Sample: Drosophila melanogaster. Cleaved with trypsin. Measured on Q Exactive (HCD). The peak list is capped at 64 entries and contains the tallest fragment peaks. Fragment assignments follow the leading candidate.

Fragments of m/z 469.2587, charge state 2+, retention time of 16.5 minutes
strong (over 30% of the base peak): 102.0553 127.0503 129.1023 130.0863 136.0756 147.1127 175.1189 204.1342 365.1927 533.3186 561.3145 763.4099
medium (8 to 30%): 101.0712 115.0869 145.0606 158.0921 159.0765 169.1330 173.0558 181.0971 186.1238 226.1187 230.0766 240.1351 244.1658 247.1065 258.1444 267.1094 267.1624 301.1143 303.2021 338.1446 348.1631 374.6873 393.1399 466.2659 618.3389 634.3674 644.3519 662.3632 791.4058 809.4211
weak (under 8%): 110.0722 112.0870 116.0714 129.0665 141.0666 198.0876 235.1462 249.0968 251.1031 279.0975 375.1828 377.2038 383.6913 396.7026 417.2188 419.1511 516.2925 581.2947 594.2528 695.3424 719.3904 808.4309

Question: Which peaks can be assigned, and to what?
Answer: [(129.1023, "y1-H2O"), (130.0863, "y1-NH3"), (147.1127, "y1"), (763.4099, "a7"), (533.3186, "a5"), (365.1927, "b3"), (102.0553, "imm. E"), (561.3145, "b5"), (644.3519, "b6-H2O"), (634.3674, "a6"), (662.3632, "b6"), (258.1444, "y2-H2O"), (791.4058, "b7"), (101.0712, "imm. Q"), (181.0971, "a2"), (348.1631, "b3-NH3"), (377.2038, "y3"), (112.0870, "imm. R-NH3")]

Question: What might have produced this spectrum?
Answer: (-17.03)-QPRPVTEK
Match confidence: fairly confident
Alternatives: none in contention